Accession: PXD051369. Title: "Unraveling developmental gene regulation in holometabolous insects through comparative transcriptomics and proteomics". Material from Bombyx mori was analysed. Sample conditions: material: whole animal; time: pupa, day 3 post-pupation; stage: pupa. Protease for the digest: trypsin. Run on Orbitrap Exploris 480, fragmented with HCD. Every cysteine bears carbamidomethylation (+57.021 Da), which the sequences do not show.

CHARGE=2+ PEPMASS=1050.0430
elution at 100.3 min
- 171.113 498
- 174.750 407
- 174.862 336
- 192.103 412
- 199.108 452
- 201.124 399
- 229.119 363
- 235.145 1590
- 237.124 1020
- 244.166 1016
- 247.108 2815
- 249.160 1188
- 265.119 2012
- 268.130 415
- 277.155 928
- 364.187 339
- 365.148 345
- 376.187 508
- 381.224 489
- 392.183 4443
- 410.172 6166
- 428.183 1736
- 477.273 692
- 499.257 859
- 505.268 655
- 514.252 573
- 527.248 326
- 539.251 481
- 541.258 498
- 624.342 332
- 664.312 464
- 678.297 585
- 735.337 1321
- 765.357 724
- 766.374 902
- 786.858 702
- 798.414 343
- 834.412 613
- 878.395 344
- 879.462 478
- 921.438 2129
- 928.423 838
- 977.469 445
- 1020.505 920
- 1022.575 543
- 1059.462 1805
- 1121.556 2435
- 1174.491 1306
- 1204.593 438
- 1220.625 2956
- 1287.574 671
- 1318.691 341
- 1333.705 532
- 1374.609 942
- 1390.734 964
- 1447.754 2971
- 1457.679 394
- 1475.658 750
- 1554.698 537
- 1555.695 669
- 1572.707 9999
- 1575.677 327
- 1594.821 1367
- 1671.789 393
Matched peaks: 244.166 (y2), 381.224 (y3), 541.258 (y4), 735.337 (y6), 834.412 (y7), 921.438 (y8), 1020.505 (y9), 1121.556 (y10), 1220.625 (y11), 1333.705 (y12), 1390.734 (y13), 1447.754 (y14), 1594.821 (y15), 277.155 (b2), 392.183 (b3), 505.268 (b4), 766.374 (b7), 879.462 (b8), 249.160 (a2), 364.187 (a3), 477.273 (a4), 376.187 (internal-DLF)
Ranking:
1) YLDLFGGIVTVSVGHCHPK - confident
Monoisotopic mass: 2098.0670 Da; Precursor mass error: +2.1 ppm; Share of listed intensity explained: 39%; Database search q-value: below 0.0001; Protein match: Alanine--glyoxylate aminotransferase 2, mitochondrial (A0A8R1WNA8); Protein positions: 77-95; Stretches of unproven order: Y1-L2, G14-H15, P18-K19